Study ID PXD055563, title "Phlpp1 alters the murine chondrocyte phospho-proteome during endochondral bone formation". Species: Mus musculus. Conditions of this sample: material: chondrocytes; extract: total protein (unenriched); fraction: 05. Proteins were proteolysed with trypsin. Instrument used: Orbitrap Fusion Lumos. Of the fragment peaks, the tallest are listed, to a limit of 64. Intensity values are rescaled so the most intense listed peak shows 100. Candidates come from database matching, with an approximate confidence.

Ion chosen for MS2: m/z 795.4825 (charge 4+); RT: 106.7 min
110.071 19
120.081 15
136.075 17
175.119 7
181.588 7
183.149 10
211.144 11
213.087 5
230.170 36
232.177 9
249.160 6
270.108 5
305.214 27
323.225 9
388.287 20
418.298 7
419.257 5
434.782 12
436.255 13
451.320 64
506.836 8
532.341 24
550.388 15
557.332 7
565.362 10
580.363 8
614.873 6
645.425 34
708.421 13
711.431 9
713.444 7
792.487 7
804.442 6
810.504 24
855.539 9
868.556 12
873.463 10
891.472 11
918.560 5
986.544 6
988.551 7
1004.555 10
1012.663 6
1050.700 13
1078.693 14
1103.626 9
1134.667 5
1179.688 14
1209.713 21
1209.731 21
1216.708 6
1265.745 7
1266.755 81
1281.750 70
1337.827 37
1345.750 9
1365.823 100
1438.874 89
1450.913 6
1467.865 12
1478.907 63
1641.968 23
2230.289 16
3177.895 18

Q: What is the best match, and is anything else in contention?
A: [+304.2071]-MK[+304.2071]PLMGVIYVPLTDK[+304.2071]EK[+304.2071]
Probability correct: 0.99

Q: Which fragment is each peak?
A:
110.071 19 none
120.081 15 none
136.075 17 imm. Y
175.119 7 none
181.588 7 none
183.149 10 int. PL-CO
211.144 11 int. PL
213.087 5 none
230.170 36 none
232.177 9 none
249.160 6 none
270.108 5 none
305.214 27 cleaved tag
323.225 9 none
388.287 20 none
418.298 7 none
419.257 5 none
434.782 12 b2²⁺
436.255 13 b1
451.320 64 y1
506.836 8 y3²⁺
532.341 24 none
550.388 15 none
557.332 7 none
565.362 10 none
580.363 8 y2
614.873 6 y5²⁺
645.425 34 none
708.421 13 none
711.431 9 y7-NH3²⁺
713.444 7 none
792.487 7 none
804.442 6 none
810.504 24 none
855.539 9 none
868.556 12 b2
873.463 10 none
891.472 11 none
918.560 5 none
986.544 6 none
988.551 7 none
1004.555 10 none
1012.663 6 y3
1050.700 13 a4
1078.693 14 b4
1103.626 9 none
1134.667 5 none
1179.688 14 none
1209.713 21 none
1209.731 21 b5
1216.708 6 none
1265.745 7 none
1266.755 81 b6
1281.750 70 none
1337.827 37 a7
1345.750 9 none
1365.823 100 b7
1438.874 89 y7
1450.913 6 a8
1467.865 12 none
1478.907 63 b8
1641.968 23 b9
2230.289 16 none
3177.895 18 none
Apparently also in the isolation window: [+304.2071]-GLDVDSLVIEHIQVNK[+304.2071], charge 3, m/z 796.46; its peaks: y2 565.36, y4 792.49, b5 804.44, b6 891.47, b7 1004.56, b8 1103.63, b9 1216.71, b10 1345.75